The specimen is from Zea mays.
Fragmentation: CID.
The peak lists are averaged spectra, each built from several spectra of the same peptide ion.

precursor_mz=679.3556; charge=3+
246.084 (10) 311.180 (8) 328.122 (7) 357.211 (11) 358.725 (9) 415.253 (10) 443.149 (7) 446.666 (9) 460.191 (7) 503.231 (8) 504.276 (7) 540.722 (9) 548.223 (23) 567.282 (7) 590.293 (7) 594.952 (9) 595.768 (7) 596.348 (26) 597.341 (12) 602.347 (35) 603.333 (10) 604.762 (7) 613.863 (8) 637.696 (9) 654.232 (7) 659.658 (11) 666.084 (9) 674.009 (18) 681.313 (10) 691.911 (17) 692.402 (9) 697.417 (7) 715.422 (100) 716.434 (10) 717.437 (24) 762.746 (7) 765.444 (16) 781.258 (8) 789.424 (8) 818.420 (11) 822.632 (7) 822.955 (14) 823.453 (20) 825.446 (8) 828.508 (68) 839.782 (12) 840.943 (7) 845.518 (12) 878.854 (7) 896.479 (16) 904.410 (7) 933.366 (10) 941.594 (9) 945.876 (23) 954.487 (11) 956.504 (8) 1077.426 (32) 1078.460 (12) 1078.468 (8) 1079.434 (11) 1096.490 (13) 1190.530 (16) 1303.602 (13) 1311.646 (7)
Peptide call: EN[Deamidated]FDFRPGMIIINLDLK
Reliability: 99%
Mods: deamidation on N2 | Elemental formula: C93H146N22O27S | Share of listed intensity explained: 51%
Interpreted peaks:
| m/z | ion |
|---|---|
| 311.180 | RPG internal |
| 357.211 | y3-H2O |
| 548.223 | b9++ |
| 595.768 | b10-H2O++ |
| 602.347 | y5 |
| 604.762 | b10++ |
| 613.863 | y11++ |
| 654.232 | b5 |
| 691.911 | y12++ |
| 692.402 | y12++ isotope |
| 697.417 | y6-H2O |
| 715.422 | y6 |
| 716.434 | y6 isotope |
| 765.444 | y13++ |
| 822.955 | y14++ |
| 823.453 | y14++ isotope |
| 828.508 | y7 |
| 896.479 | y15++ |
| 941.594 | y8 |
| 1077.426 | b9-H2O |
| 1190.530 | b10-H2O |
| 1303.602 | b11-H2O |